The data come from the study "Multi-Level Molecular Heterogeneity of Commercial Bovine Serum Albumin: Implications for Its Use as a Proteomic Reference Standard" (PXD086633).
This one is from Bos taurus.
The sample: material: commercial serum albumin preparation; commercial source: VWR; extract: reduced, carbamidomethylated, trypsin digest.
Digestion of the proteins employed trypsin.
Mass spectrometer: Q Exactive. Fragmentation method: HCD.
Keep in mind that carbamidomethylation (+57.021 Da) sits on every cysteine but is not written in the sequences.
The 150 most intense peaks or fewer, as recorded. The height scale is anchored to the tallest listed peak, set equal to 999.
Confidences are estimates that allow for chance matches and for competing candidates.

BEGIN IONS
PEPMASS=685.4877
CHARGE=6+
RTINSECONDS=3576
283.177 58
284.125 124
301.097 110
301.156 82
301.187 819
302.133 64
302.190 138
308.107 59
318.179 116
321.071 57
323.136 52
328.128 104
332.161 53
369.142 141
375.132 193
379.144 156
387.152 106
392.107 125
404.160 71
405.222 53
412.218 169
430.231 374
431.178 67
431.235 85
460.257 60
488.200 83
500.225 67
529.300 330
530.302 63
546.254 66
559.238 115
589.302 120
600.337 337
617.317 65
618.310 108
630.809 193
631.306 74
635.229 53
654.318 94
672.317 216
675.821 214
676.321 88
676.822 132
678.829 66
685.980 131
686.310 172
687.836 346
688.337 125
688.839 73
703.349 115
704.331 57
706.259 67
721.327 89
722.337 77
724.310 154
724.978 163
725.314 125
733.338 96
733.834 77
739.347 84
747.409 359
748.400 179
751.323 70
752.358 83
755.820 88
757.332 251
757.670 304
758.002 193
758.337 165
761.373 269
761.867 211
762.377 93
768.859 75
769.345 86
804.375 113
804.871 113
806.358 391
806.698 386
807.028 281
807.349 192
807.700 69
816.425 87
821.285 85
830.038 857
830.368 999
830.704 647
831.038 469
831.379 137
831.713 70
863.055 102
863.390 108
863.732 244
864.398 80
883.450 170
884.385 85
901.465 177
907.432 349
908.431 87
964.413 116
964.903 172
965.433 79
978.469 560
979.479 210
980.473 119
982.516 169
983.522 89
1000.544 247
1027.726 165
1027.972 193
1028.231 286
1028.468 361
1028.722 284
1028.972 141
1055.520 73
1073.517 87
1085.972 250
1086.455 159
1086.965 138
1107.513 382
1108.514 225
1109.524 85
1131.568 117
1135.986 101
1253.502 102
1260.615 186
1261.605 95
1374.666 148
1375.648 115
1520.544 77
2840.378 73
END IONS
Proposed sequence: ATEEQLKTVMENFVAFVDKCCAADDKEACFAVEGPK (confidence 99%)
PTMs: only the fixed ones; Formula: C176H275N45O60S4; Intensity explained: 77%; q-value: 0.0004; Protein: Albumin (ALB, P02769); Position in protein: 562-597; Observed mass: 4106.883 Da; Stretches of unproven order: A1-E3, K7-T8, G34-K36
Peak assignments: 283.177: y3-H2O, 284.125: b3-H2O, 301.187: y3, 302.133: b3, 302.190: y3 isotope, 308.107: CF internal, 318.179: FVA internal, 321.071: CC internal, 369.142: EEQ-H2O internal, 375.132: MEN internal, 379.144: ACF internal, 387.152: EEQ internal, 392.107: CCA internal, 404.160: DKC internal, 412.218: y4-H2O, 430.231: y4, 431.178: b4, 431.235: y4 isotope, 460.257: KTVM internal, 488.200: TEEQ internal, 529.300: y5, 530.302: y5 isotope, 559.238: b5, 600.337: y6, 618.310: y11++, 630.809: b11++, 631.306: b11++ isotope, 654.318: b6-H2O, 672.317: b6, 675.821: y12++, 676.321: y12++ isotope, 676.822: y12++ 2nd isotope, 678.829: b12-H2O++, 687.836: b12++, 688.337: b12++ isotope, 688.839: b12++ 2nd isotope, 724.310: y19+++, 733.338: y13++, 733.834: y13++ isotope, 747.409: y7, 752.358: b13-H2O++, 757.332: y20+++, 757.670: y20+++ isotope, 758.002: y20+++ 2nd isotope, 758.337: y20+++ 3rd isotope, 761.373: b13++, 768.859: y14++, 804.375: y15++, 804.871: y15++ isotope, 806.358: y21+++, 806.698: y21+++ isotope, 807.028: y21+++ 2nd isotope, 830.038: y22+++, 830.368: y22+++ isotope, 830.704: y22+++ 2nd isotope, 831.038: y22+++ 3rd isotope, 863.055: y23+++, 863.390: y23+++ isotope, 863.732: y23+++ 2nd isotope, 883.450: b8-H2O, 884.385: y16++, 901.465: b8, 907.432: y8, 908.431: y8 isotope, 964.413: y17++, 978.469: y9, 979.479: y9 isotope, 982.516: b9-H2O, 983.522: b9-H2O isotope, 1000.544: b9, 1027.726: precursor++++, 1027.972: precursor++++ isotope, 1028.231: precursor++++ 2nd isotope, 1028.468: y18++, 1028.972: y18++ isotope, 1085.972: y19++, 1107.513: y10, 1108.514: y10 isotope, 1109.524: y10 2nd isotope, 1131.568: b10, 1260.615: b11, 1374.666: b12